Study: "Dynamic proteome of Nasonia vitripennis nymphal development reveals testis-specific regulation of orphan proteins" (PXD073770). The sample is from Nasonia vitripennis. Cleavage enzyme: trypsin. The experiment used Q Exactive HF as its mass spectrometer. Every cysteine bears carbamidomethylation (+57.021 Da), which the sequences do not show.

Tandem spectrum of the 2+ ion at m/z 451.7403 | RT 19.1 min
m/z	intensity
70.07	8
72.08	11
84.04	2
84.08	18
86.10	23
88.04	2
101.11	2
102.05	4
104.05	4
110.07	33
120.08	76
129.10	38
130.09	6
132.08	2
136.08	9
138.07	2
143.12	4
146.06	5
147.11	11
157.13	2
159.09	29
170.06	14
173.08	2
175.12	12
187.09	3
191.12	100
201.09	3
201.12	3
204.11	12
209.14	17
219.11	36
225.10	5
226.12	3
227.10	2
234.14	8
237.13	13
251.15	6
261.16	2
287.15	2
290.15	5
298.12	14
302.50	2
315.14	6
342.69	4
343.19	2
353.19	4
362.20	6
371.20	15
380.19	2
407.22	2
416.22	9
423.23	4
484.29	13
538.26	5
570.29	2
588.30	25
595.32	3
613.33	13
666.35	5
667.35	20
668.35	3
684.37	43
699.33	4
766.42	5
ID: AFAELHSK (99%)
Share of listed intensity explained: 65%
Bond coverage: 7 of 7
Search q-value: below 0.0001
Protein's organism: Nasonia vitripennis
Order not shown by the fragments: none
Annotated peaks:
147.11	y1
234.14	y2
371.20	y3
484.29	y4
613.33	y5
684.37	y6
342.69	y6^2
416.22	y7^2
219.11	b2
290.15	b3
129.10	y1-18
130.09	y1-17
353.19	y3-18
595.32	y5-18
666.35	y6-18
407.22	y7-18^2
191.12	a2
201.09	int AE
225.10	int HS
251.15	int LH
380.19	int ELH
84.04	Imm-E-18
84.08	Imm-K-17
86.10	Imm-L/I
101.11	Imm-K
102.05	Imm-E
110.07	Imm-H
120.08	Imm-F